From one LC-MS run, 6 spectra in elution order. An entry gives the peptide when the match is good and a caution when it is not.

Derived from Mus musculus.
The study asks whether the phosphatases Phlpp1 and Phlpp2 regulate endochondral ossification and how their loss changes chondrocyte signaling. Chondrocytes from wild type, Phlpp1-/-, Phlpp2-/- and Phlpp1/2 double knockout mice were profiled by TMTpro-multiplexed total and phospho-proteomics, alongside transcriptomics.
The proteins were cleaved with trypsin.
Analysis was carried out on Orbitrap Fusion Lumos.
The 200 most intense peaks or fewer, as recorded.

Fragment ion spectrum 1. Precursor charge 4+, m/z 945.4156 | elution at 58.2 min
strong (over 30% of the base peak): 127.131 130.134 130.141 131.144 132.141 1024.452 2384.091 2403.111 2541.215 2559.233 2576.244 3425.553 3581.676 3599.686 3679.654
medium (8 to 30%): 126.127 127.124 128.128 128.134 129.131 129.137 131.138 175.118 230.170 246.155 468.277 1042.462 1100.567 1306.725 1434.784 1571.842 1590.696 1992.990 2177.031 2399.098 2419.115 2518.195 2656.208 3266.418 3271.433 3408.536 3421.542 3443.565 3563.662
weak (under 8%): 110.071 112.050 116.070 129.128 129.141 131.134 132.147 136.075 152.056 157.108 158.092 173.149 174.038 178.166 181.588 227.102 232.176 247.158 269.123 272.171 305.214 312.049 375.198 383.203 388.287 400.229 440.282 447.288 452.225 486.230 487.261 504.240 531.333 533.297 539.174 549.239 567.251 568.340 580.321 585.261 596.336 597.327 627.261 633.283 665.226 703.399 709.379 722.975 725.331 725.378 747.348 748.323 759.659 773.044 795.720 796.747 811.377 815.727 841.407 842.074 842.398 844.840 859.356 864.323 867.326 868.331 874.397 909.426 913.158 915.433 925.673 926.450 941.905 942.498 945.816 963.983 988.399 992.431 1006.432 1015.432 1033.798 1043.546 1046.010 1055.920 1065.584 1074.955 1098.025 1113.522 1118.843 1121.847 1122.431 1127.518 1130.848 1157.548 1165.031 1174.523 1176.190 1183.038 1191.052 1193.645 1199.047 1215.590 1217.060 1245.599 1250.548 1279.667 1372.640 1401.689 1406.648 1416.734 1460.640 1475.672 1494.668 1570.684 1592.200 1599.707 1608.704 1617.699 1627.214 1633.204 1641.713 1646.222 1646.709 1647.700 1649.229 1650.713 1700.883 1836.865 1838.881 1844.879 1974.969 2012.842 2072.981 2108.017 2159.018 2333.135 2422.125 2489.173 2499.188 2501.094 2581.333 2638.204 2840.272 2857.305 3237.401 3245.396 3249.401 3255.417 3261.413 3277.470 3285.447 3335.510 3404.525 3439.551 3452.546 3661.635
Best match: [+304.2071]-YQEDS[+79.9663]DPERS[+79.9663]DYEEHQLQK[+304.2071]EEEAR
Assignment confidence: confident, 99%
Matched peaks:
ion	m/z
imm. H	110.07
reporter	126.13
reporter	127.12
reporter	127.13
reporter	128.13
reporter	128.13
reporter	129.13
reporter	129.13
reporter	129.14
reporter	129.14
reporter	130.13
reporter	130.14
reporter	131.13
reporter	131.14
reporter	131.14
reporter	132.14
reporter	132.15
imm. Y	136.08
y1-H2O	157.11
y1-NH3	158.09
y1	175.12
y2	246.16
y2 M+1	247.16
tag ion	305.21
y3	375.20
PER internal	383.20
a1	440.28
b1	468.28
y4-H2O	486.23
y4	504.24
y6^2+	533.30
a2	568.34
b2	596.34
y7^2+	597.33
y5	633.28
PERS[+79.9663]D internal	665.23
y9-NH3^2+	709.38
b3	725.38
b11-H3PO4^2+	844.84
b5-H3PO4	909.43
b6-H3PO4	1024.45
y6	1065.58
b6	1122.43
y7	1193.65
b8-H3PO4	1250.55
y8	1306.73
b9-H3PO4	1406.65
y9	1434.78
y10	1571.84
y11	1700.88
y13-H2O	1974.97
y13	1992.99
y14	2108.02
y15-H3PO4	2177.03
y16-H3PO4	2333.14
y18-H3PO4	2559.23

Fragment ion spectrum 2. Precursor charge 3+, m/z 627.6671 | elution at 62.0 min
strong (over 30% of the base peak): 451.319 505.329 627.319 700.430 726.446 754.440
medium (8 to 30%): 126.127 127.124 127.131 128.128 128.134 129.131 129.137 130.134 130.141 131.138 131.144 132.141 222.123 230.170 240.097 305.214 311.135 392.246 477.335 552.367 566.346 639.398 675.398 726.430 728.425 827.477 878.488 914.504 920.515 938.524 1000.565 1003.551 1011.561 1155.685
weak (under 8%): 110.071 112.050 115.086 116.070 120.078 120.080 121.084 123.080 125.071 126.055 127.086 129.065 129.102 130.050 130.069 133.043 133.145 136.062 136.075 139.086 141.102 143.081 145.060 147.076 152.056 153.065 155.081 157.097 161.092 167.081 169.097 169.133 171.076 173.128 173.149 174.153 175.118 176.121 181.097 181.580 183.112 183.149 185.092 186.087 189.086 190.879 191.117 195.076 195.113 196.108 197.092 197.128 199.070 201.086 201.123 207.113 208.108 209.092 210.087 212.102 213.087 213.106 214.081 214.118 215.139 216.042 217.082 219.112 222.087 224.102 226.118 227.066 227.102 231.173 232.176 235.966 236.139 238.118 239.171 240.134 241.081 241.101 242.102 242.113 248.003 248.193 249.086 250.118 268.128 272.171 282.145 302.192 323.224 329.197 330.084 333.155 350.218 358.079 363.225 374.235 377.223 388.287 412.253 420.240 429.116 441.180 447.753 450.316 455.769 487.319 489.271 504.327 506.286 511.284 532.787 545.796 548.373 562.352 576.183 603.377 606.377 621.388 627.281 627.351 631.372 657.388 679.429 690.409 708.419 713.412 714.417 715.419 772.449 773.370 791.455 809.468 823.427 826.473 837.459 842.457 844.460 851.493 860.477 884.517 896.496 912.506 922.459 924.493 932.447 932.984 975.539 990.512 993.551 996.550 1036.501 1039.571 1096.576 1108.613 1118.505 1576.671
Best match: [+304.2071]-SITS[+79.9663]PPSTSSTK[+304.2071]
Assignment confidence: confident, 99%
Matched peaks:
ion	m/z
reporter	126.13
reporter	127.12
reporter	127.13
reporter	128.13
reporter	128.13
reporter	129.13
reporter	129.14
reporter	130.13
reporter	130.14
reporter	131.14
reporter	131.14
reporter	132.14
reporter	133.15
PPS internal	282.15
tag ion	305.21
b1	392.25
y1	451.32
a2	477.34
b2-H2O	487.32
b2	505.33
y7^2+	506.29
y2	552.37
b3	606.38
y3-H2O	621.39
y3	639.40
b4-H3PO4	675.40
y4-H2O	708.42
y4	726.43
b5-H3PO4	772.45
b4	773.37
y5-H2O	809.47
y5	827.48
y6-H2O	896.50
y6	914.50
y7-H2O	993.55
y7	1011.56
b7-H2O	1036.50
y8	1108.61

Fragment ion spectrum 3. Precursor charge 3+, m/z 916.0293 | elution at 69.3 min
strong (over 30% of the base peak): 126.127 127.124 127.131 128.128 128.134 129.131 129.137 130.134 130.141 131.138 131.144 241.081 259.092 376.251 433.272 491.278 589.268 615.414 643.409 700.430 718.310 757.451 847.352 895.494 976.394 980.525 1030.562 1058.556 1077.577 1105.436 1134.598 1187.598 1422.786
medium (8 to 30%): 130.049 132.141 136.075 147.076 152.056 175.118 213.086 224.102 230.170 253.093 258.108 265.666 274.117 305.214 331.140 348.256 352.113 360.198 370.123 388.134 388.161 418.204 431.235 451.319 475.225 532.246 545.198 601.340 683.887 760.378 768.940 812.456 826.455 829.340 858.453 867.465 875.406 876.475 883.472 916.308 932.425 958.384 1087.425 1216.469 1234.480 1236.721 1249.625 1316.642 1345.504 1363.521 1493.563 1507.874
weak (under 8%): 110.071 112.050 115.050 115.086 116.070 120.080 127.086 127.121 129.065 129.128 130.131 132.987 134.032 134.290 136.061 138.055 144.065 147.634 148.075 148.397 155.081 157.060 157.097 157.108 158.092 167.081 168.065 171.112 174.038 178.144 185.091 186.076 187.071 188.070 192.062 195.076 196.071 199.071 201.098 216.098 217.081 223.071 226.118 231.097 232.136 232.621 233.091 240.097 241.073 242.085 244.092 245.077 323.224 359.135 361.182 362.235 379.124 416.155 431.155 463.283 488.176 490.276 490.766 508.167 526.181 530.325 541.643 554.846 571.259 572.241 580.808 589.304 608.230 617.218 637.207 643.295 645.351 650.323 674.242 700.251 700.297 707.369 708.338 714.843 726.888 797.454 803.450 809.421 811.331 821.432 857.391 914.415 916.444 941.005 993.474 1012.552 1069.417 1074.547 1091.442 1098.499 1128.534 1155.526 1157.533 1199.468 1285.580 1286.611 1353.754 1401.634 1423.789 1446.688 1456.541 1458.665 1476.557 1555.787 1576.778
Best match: [+304.2071]-AGPLGGS[+79.9663]S[+79.9663]YEEEEEEEGGGGGER
Assignment confidence: likely, 80%
Other possibilities: [+304.2071]-AGPLGGS[+79.9663]SY[+79.9663]EEEEEEEGGGGGER (unlikely, 10%)
Matched peaks under the best match:
ion	m/z
GG internal	115.05
reporter	126.13
GP-CO internal	127.09
reporter	127.12
reporter	127.12
reporter	127.13
reporter	128.13
reporter	128.13
reporter	129.13
reporter	129.13
reporter	129.14
reporter	130.13
reporter	130.13
reporter	130.14
reporter	131.14
reporter	131.14
reporter	132.14
imm. Y	136.08
GP internal	155.08
y1-H2O	157.11
y1-NH3	158.09
LG internal	171.11
y1	175.12
EG internal	187.07
EE-CO internal	231.10
EE-H2O internal	241.08
EE-H2O internal M+1	242.09
EGG internal	244.09
EE internal	259.09
tag ion	305.21
a1	348.26
y3	361.18
EEE-H2O internal	370.12
b1	376.25
EEE internal	388.13
y4	418.20
b2	433.27
y5	475.23
b3	530.33
y6	532.25
y7-H2O	571.26
y7-NH3	572.24
y7	589.27
a4	615.41
b4	643.41
y8-H2O	700.30
b5	700.43
y8	718.31
b6	757.45
y9-H2O	829.34
y9	847.35
y10-H2O	958.38
y10	976.39
b8-H3PO4	993.47
y11-H2O	1087.43
b8	1091.44
y11	1105.44
y12-H2O	1216.47
y12	1234.48
b10-H3PO4	1285.58
y13-H2O	1345.50
y13	1363.52

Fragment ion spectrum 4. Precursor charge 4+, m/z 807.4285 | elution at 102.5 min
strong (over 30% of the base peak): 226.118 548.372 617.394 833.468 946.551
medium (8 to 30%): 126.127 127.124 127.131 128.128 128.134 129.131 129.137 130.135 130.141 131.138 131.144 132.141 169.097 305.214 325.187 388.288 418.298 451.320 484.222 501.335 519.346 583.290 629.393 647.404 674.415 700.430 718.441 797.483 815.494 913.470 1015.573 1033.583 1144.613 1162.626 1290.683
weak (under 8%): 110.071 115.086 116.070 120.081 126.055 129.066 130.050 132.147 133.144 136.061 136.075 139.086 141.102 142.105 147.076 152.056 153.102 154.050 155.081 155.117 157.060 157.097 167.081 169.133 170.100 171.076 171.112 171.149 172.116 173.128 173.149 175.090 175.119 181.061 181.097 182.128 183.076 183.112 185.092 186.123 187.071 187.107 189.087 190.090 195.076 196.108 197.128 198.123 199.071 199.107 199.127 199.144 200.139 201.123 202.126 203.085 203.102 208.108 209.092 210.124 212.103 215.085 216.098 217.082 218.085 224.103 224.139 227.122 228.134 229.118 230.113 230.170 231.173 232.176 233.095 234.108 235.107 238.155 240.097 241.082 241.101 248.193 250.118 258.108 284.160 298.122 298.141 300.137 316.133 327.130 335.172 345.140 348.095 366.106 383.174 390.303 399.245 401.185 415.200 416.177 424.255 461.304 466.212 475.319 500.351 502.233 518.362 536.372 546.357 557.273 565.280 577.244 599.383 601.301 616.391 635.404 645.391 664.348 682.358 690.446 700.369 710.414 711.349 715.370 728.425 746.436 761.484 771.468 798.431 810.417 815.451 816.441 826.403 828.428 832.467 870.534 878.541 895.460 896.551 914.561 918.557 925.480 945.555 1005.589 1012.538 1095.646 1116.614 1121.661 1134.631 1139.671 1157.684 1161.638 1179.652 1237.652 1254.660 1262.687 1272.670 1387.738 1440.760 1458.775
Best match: [+304.2071]-LTQADISEQPAMTTVVPQVPTS[+79.9663]PK[+304.2071]
Assignment confidence: confident, 98%
Matched peaks:
ion	m/z
reporter	126.13
reporter	127.12
reporter	127.13
reporter	128.13
reporter	128.13
reporter	129.13
reporter	129.14
reporter	130.14
reporter	130.14
reporter	131.14
reporter	131.14
reporter	132.14
reporter	132.15
reporter	133.14
PA-CO internal	141.10
PA-CO internal M+1	142.11
PA internal	169.10
VP-CO internal	169.13
PA internal M+1	170.10
PT-CO internal	171.11
VV-CO internal	171.15
PT-CO internal M+1	172.12
IS-CO internal	173.13
AM-CO internal	175.09
PT-H2O internal	181.10
IS-H2O internal	183.11
TT-H2O internal	185.09
AD internal	187.07
SE-CO internal	189.09
SE-CO internal M+1	190.09
VP internal	197.13
QP-CO internal	198.12
SE-H2O internal	199.07
PT internal	199.11
QP-CO internal M+1	199.13
VV internal	199.14
QV-CO internal	200.14
IS internal	201.12
IS internal M+1	202.13
AM internal	203.09
TT internal	203.10
TQ-H2O internal	212.10
MT-H2O internal	215.09
SE internal	217.08
SE internal M+1	218.09
QP internal	226.12
QP internal M+1	227.12
QV internal	228.13
DI internal	229.12
TQ internal	230.11
MT internal	233.10
EQ-H2O internal	240.10
EQ-H2O internal M+1	241.10
EQ internal	258.11
PAM internal	300.14
tag ion	305.21
VPQ internal	325.19
SEQ-H2O internal	327.13
SEQ internal	345.14
PTS[+79.9663]-H2O internal	348.10
PTS[+79.9663] internal	366.11
a1	390.30
PAMT internal	401.19
TQAD internal	416.18
b1	418.30
VVPQ internal	424.26
y1	451.32
b2-H2O	501.34
PAMTT internal	502.23
b2	519.35
y2	548.37
PAMTTV internal	601.30
y3-H3PO4	617.39
b3-H2O	629.39
b3	647.40
a4	690.45
b4-H2O	700.43
y3	715.37
b4	718.44
b5-H2O	815.45
y5-H3PO4	815.49
b5-NH3	816.44
b5	833.47
y5-H2O	895.46
y5	913.47
y6-H3PO4	914.56
a6	918.56
b6	946.55
a7	1005.59
y6	1012.54
b7-H2O	1015.57
b7	1033.58
a8	1134.63
y8-H3PO4	1139.67
b8-H2O	1144.61
b8	1162.63
y8	1237.65
a9	1262.69
b9-H2O	1272.67
b9	1290.68
b10	1387.74
b11-H2O	1440.76
b11	1458.78

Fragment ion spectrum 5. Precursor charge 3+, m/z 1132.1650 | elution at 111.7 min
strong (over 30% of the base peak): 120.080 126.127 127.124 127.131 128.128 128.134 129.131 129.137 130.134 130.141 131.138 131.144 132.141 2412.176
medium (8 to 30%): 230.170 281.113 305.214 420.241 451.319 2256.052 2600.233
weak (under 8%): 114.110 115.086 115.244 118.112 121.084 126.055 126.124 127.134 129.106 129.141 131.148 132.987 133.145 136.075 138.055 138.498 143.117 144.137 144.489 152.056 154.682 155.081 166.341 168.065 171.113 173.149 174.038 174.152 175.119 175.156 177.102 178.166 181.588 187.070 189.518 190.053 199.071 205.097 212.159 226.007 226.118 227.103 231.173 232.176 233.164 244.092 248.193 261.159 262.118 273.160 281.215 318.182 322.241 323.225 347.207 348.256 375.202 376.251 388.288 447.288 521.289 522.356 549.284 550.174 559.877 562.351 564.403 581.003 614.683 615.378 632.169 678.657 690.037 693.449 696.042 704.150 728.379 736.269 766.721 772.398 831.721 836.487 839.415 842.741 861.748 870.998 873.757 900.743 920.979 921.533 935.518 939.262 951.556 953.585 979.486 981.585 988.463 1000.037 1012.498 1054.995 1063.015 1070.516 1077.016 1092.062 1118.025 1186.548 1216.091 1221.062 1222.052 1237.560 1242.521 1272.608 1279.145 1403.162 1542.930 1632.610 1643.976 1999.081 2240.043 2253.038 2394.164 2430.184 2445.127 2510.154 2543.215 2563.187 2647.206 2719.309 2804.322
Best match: [+304.2071]-DEK[+304.2071]K[+304.2071]EES[+79.9663]EES[+79.9663]DDDMGFGLFD
Assignment confidence: probable, 90%
Matched peaks:
ion	m/z
imm. F	120.08
imm. F M+1	121.08
reporter	126.12
reporter	126.13
reporter	127.12
reporter	127.13
reporter	127.13
reporter	128.13
reporter	128.13
reporter	129.13
reporter	129.14
reporter	129.14
reporter	130.13
reporter	130.14
reporter	131.14
reporter	131.14
reporter	131.15
reporter	132.14
reporter	133.15
GFG internal	262.12
y2	281.11
tag ion	305.21
FGL internal	318.18
GFGL internal	375.20
b1	420.24
a2	521.29
b2	549.28
b6^2+	836.49
b7-H3PO4^2+	871.00
b8-H3PO4^2+	935.52
a3	953.59
b3	981.59
b9-H3PO4^2+	1000.04
b5	1542.93
b9-H3PO4	1999.08

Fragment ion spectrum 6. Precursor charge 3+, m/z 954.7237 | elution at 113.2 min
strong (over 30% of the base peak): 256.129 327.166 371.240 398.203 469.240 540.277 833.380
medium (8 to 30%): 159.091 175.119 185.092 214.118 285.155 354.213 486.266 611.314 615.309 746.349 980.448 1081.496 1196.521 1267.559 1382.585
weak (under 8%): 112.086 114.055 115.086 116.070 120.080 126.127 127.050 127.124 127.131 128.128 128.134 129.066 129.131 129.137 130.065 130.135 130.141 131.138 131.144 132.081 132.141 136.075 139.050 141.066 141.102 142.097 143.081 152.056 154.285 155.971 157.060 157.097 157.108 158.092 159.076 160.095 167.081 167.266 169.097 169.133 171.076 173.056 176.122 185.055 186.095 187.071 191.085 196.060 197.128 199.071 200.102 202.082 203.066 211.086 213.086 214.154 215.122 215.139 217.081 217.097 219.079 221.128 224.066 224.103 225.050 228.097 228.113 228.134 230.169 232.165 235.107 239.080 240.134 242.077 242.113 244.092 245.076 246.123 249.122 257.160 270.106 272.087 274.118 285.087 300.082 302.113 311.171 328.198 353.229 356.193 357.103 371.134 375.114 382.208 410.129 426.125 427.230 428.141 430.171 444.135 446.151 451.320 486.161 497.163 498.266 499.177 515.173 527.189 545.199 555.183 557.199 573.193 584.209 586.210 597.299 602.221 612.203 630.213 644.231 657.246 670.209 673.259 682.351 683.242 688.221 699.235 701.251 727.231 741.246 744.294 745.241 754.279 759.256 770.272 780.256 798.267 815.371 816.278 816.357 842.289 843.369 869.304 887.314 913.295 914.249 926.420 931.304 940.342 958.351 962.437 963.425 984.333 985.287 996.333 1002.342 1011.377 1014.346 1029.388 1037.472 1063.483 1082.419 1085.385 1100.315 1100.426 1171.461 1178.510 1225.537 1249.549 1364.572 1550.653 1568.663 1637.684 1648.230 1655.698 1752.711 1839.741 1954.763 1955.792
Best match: [+42.0106]-AAAAAAAAAAGDS[+79.9663]DSWDADTFSMEDPVR
Assignment confidence: likely, 75%
Other possibilities: [+42.0106]-AAAAAAAAAAGDSDS[+79.9663]WDADTFSMEDPVR (unlikely, 25%)
Matched peaks under the best match:
ion	m/z
imm. R-NH3	112.09
b1	114.06
AA-CO internal	115.09
imm. F	120.08
reporter	126.13
reporter	127.12
reporter	127.13
reporter	128.13
reporter	128.13
AG internal	129.07
reporter	129.13
reporter	129.14
reporter	130.14
reporter	130.14
reporter	131.14
reporter	131.14
reporter	132.14
AA internal	143.08
a2	157.10
y1-H2O	157.11
y1-NH3	158.09
DA-CO internal	159.08
imm. W	159.09
imm. W M+1	160.10
b2-H2O	167.08
PV-CO internal	169.13
GD internal	173.06
y1	175.12
y1 M+1	176.12
DS-H2O internal	185.06
b2	185.09
b2 M+1	186.10
DA internal	187.07
SM-CO internal	191.09
PV internal	197.13
DT-H2O internal	199.07
AAG internal	200.10
DS internal	203.07
DP internal	213.09
AAA internal	214.12
AAA internal M+1	215.12
DT internal	217.08
FS-H2O internal	217.10
SM internal	219.08
TF-CO internal	221.13
a3	228.13
FS internal	235.11
AGD internal	244.09
ED internal	245.08
SW-CO internal	246.12
TF internal	249.12
b3	256.13
y2-NH3	257.16
SW internal	274.12
AAAA internal	285.16
WD internal	302.11
b4	327.17
y3-H2O	353.23
y3-NH3	354.21
y3	371.24
b5	398.20
b6	469.24
y4	486.27
b7	540.28
y5-H2O	597.30
b8	611.31
y5	615.31
b9	682.35
y6	746.35
y7-H2O	815.37
y7-NH3	816.36
y7	833.38
y8-H2O	962.44
y8-NH3	963.43
y8	980.45
y9-H2O	1063.48
y9	1081.50
y10-H2O	1178.51
y10	1196.52
y11-H2O	1249.55
y11	1267.56
y12-H2O	1364.57
y12	1382.59
y13-H2O	1550.65
y13	1568.66
y14-H2O	1637.68
y14	1655.70
y15-H2O	1752.71
y16-H3PO4	1839.74
y17-H3PO4	1954.76